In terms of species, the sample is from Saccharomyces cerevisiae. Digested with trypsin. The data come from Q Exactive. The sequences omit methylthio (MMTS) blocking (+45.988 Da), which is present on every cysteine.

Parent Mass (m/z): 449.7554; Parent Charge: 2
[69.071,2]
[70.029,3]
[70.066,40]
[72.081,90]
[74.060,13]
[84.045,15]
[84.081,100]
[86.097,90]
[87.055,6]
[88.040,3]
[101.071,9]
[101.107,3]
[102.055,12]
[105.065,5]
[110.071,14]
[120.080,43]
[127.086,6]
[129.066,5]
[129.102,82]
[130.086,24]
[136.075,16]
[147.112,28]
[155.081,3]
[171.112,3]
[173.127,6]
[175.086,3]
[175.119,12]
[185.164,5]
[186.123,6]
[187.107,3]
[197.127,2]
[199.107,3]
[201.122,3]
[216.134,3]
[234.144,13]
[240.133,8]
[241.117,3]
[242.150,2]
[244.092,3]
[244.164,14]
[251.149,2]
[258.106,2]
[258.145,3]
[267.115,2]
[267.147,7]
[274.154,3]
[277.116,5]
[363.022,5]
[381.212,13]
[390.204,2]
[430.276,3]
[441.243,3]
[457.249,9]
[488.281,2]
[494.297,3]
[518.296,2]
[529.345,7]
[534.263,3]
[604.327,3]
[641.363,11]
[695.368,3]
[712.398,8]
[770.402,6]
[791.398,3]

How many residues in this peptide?
Number of residues: 7.

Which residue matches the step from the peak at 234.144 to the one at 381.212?
The interval measures 147.068 and matches phenylalanine (F), residue mass 147.068.

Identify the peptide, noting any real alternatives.
KEFIFSK [0.99]

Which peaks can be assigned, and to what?
y1	147.112
y2	234.144
y3	381.212
y4	494.297
y5	641.363
y6	770.402
b2	258.145
b4	518.296
y1-H2O	129.102
y1-NH3	130.086
y2-H2O	216.134
b2-H2O	240.133
b2-NH3	241.117
a1	101.107
prec-NH3(2+)	441.243
EFI internal	390.204
imm. E-H2O	84.045
imm. K-NH3	84.081
imm. L/I	86.097
imm. E	102.055
imm. F	120.080